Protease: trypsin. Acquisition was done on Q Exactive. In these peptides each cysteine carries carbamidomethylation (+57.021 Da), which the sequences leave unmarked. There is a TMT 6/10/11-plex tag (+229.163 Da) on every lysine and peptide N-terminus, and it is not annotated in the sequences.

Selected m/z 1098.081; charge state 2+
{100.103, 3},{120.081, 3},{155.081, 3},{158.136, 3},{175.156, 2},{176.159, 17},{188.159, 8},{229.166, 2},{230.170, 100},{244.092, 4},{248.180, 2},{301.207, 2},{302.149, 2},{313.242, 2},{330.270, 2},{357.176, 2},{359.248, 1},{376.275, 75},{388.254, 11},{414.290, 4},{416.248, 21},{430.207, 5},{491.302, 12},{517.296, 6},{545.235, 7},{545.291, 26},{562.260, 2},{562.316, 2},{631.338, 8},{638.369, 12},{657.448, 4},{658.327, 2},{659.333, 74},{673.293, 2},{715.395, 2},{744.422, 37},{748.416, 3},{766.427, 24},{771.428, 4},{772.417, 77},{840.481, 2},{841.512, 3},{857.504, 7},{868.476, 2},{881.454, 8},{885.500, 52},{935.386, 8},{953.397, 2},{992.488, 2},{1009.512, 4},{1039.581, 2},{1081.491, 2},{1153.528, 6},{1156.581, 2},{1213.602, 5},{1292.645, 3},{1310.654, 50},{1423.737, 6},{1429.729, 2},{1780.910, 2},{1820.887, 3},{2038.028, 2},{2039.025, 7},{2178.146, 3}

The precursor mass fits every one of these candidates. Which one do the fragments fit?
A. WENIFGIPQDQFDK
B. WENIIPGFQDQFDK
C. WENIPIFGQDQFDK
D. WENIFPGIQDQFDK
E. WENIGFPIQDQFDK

B, WENIIPGFQDQFDK. Count of matched b and y ions: 12 for A, 17 for B, 13 for C, 12 for D and 12 for E.

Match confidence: 99%
Peak labels:
y1 376.28
y2 491.30
y3 638.37
y4 766.43
y5 881.45
y6 1009.51
y7 1156.58
y8 1213.60
y9 1310.65
y10 1423.74
b1 416.25
b2 545.29
b3 659.33
b4 772.42
b5 885.50
b7 1039.58
b10 1429.73
y1-NH3 359.25
y4-H2O 748.42
y6-NH3 992.49
y9-H2O 1292.65
b5-NH3 868.48
a1 388.25
a2 517.30
a3 631.34
a4 744.42
a5 857.50
int PG 155.08
int EN 244.09
int PGF 302.15
int ENI 357.18
int PGFQ 430.21
int PGFQD 545.24
int PGFQDQ 673.29
imm F 120.08
intact tag 230.17